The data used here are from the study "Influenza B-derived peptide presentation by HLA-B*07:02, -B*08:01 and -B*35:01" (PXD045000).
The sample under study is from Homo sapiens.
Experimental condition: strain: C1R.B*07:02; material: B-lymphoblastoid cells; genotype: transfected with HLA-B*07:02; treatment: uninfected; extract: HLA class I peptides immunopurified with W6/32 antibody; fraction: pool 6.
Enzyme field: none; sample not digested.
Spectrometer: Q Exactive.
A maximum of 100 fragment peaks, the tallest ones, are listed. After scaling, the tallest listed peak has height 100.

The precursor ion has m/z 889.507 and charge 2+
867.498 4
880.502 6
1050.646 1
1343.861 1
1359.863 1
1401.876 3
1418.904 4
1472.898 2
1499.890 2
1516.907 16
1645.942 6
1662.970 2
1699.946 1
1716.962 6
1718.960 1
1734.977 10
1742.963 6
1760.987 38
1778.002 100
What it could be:
* AVLRIQPLRTPRDEN | 0.60
* other | 0.40
Assigned peaks:
- 880.502: precursor-H2O(2+)
- 1401.876: b12
- 1499.890: b13-NH3
- 1516.907: b13
- 1645.942: b14
- 1778.002: precursor